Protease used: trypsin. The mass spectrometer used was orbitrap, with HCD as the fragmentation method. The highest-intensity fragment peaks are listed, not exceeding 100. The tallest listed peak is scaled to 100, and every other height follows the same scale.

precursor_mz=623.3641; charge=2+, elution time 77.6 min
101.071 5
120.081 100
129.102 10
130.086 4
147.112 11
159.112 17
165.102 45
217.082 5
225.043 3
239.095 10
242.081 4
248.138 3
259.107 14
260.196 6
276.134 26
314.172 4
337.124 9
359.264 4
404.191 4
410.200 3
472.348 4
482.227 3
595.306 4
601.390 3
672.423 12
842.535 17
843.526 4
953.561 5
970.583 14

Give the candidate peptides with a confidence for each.
FQQGLAELVIK (0.99)

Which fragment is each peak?
ion	m/z
imm. F	120.081
b2	276.134
y8	842.535
b2-NH3	259.107
y9	970.583
y6	672.423
y1	147.112
y1-H2O	129.102
y2	260.196
y9-NH3	953.561
imm. Q	101.071
y3	359.264
y1-NH3	130.086
int. LAE	314.172
b3	404.191
y4	472.348
a2	248.138
y5	601.390

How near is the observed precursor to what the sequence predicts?
From the calculated m/z, 623.3637, an error of +0.6 ppm follows.